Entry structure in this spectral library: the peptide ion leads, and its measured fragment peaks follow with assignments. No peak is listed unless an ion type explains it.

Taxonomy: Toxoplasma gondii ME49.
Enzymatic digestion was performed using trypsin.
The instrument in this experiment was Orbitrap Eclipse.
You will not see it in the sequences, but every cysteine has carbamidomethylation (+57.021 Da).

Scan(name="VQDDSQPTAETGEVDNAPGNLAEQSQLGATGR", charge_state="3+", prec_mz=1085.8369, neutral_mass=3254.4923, mz=[158.092, 175.119, 216.098, 228.135, 232.142, 269.125, 333.189, 343.162, 404.224, 461.248, 574.335, 582.293, 702.384, 740.873, 749.888, 789.421, 917.484, 1046.525, 1117.561, 1230.644, 1401.709, 1481.738, 1498.759], intensity=[54, 125, 76, 151, 77, 244, 116, 71, 71, 247, 175, 71, 96, 74, 245, 330, 224, 432, 536, 158, 100, 128, 999], label=["y1-NH3", "y1", "int SQ", "b2", "y2", "int PGN", "y3", "b3", "y4", "y5", "y6", "int PGNLAE", "y7", "y15-H2O^2+", "y15^2+", "y8", "y9", "y10", "y11", "y12", "y14", "y15-NH3", "y15"])
Confidence: 99%

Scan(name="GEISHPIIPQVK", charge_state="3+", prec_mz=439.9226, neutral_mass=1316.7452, mz=[102.054, 110.071, 129.102, 130.086, 147.112, 159.076, 183.148, 187.071, 197.103, 201.123, 211.143, 225.098, 226.119, 246.181, 320.172, 325.187, 338.182, 357.213, 374.238, 397.759, 466.290, 471.292, 566.347, 584.374, 648.405, 697.463, 794.512], intensity=[147, 404, 126, 93, 147, 446, 107, 208, 67, 68, 109, 382, 279, 110, 205, 155, 200, 57, 71, 131, 100, 999, 68, 137, 53, 59, 834], label=["Imm-E", "Imm-H", "y1-H2O", "y1-NH3", "y1", "a2", "int PI-CO", "b2", "int SH-CO", "int IS", "int PI", "int SH", "int PQ", "y2", "int ISH-H2O", "int PQV", "int ISH", "y3-NH3", "y3", "y7^2+", "y8^2+", "y4", "y10^2+", "y5", "int PIIPQV", "y6", "y7"])
Confidence: 99%

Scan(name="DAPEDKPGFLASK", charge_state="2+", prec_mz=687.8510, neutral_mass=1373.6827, mz=[102.055, 120.080, 129.102, 130.086, 147.113, 155.081, 159.076, 169.097, 187.071, 199.108, 227.102, 234.145, 244.130, 284.121, 305.181, 342.131, 470.227, 486.271, 546.290, 585.812, 594.818, 630.338, 719.411, 847.503, 962.532, 1091.574, 1188.624], intensity=[34, 43, 179, 43, 94, 37, 195, 31, 65, 115, 149, 164, 85, 37, 100, 240, 168, 67, 100, 78, 999, 93, 517, 132, 259, 167, 208], label=["Imm-E", "Imm-F", "y1-H2O", "y1-NH3", "y1", "int PG", "a2", "int AP", "b2", "int PE-CO", "int PE", "y2", "int DK", "b3", "y3", "int PED", "int PEDK", "int PGFLA", "y10^2+", "y11-H2O^2+", "y11^2+", "y12^2+", "y7", "y8", "y9", "y10", "y11"])
Confidence: 99%